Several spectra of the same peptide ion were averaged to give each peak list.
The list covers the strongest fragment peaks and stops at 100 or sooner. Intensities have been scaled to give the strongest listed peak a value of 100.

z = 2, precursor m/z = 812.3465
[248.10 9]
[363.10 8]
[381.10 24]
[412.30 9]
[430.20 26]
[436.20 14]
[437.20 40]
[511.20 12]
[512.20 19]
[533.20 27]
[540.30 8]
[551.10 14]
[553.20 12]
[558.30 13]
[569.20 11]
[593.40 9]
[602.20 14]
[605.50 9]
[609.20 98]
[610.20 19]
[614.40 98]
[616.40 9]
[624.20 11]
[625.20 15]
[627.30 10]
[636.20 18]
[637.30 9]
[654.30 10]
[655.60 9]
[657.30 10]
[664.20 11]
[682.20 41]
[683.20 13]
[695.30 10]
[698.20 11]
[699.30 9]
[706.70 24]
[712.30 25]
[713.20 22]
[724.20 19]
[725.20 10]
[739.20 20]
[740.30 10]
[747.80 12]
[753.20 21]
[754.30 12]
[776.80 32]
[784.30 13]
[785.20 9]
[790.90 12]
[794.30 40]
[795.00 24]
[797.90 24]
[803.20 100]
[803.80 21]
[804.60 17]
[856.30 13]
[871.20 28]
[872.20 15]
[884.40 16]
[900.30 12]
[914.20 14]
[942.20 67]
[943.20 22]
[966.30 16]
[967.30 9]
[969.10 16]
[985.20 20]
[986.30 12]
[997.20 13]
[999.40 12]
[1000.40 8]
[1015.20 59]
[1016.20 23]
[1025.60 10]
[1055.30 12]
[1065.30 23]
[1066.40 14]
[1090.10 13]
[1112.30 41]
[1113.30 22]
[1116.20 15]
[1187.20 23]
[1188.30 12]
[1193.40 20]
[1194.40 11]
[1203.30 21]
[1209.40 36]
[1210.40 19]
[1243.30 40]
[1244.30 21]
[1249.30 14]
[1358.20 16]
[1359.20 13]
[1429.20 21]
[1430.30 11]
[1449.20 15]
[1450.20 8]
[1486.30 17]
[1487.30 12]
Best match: HGADMGIAFDGDFDR
How sure: 99%
Molecular formula: C69H98N20O24S | Theoretical neutral mass: 1622.6784 Da | Matched intensity: 46% | Source protein: Phosphomannomutase (manB, P24175) | Protein positions: 236-250 | Species: Escherichia coli | Stretches of unproven order: G2-D4, G11-D12, F13-R15
Peak labels: 248.10 = b3-H2O; 363.10 = b4-H2O; 381.10 = b4; 436.20 = y7²⁺; 437.20 = y3; 512.20 = b5; 551.10 = b6-H2O; 569.20 = b6; 609.20 = y5; 610.20 = y5 isotope; 664.20 = b7-H2O; 682.20 = b7; 683.20 = b7 isotope; 724.20 = y6; 725.20 = y6 isotope; 753.20 = b8; 754.30 = b8 isotope; 803.20 = p-H2O²⁺; 871.20 = y7; 872.20 = y7 isotope; 900.30 = b9; 942.20 = y8; 943.20 = y8 isotope; 997.20 = b10-H2O; 1015.20 = b10; 1016.20 = b10 isotope; 1055.30 = y9; 1112.30 = y10; 1113.30 = y10 isotope; 1187.20 = b12; 1188.30 = b12 isotope; 1243.30 = y11; 1244.30 = y11 isotope; 1486.30 = y14; 1487.30 = y14 isotope

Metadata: Organism: Escherichia coli. Fragmentation by CID. The fragment scans are low resolution (about ±0.5 m/z).